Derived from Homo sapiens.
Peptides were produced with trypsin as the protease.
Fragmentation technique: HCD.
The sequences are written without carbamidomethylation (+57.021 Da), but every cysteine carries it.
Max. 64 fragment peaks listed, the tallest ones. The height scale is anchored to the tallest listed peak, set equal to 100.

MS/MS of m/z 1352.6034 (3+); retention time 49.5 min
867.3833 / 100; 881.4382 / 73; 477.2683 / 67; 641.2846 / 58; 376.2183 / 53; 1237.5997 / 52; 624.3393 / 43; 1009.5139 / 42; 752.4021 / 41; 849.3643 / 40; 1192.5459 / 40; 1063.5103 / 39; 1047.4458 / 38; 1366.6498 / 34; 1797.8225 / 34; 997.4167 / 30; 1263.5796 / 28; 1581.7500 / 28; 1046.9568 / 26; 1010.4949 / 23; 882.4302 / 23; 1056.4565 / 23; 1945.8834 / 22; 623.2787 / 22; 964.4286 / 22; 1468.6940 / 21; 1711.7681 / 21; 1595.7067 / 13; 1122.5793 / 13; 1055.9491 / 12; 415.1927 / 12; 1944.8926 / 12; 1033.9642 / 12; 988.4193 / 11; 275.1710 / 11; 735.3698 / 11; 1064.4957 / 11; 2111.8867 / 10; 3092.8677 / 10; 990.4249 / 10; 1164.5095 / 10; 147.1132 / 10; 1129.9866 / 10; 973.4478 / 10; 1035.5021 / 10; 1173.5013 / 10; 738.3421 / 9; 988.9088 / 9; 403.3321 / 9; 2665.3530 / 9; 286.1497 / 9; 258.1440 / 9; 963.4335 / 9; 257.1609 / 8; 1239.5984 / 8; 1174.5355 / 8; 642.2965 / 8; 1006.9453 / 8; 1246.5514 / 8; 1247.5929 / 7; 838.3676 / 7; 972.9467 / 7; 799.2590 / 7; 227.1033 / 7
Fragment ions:
* 147.11 = y1
* 227.10 = internal-EP
* 257.16 = y2-H2O
* 258.14 = y2-NH3
* 275.17 = y2
* 286.15 = b2
* 376.22 = y3
* 415.19 = b3
* 477.27 = y4
* 623.28 = b5-H2O
* 624.34 = y5
* 641.28 = b5
* 735.37 = y6-NH3
* 738.34 = b6
* 752.40 = y6
* 849.36 = b7-H2O
* 867.38 = b7
* 881.44 = y7
* 964.43 = b8
* 972.95 = y16++
* 973.45 = y16++ isotope
* 997.42 = b18-H2O++
* 1009.51 = y8
* 1046.96 = b19-H2O++
* 1047.45 = b19-NH3++
* 1055.95 = b19++
* 1056.46 = b19++ isotope
* 1063.51 = b9
* 1122.58 = y9
* 1164.51 = b21-NH3++
* 1174.54 = b10-H2O
* 1192.55 = b10
* 1237.60 = y10
* 1246.55 = b11-NH3
* 1263.58 = b11
* 1366.65 = y11
* 1581.75 = y13
* 1797.82 = y15
* 1944.89 = y16
* 1945.88 = y16 isotope
Sequence: EREPEPEPVEANSEESDSVFSENTEDLQEQFTTQK via the M+1 peak (confidence 70%); EREPEPEPVEAN[+0.9840]SEESDSVFSENTEDLQEQFTTQK (confidence 20%)
The extra dalton could be deamidation or an isotope peak.
Source protein: Transport and Golgi organization protein 1 homolog (MIA3, Q5JRA6)
Organism: Homo sapiens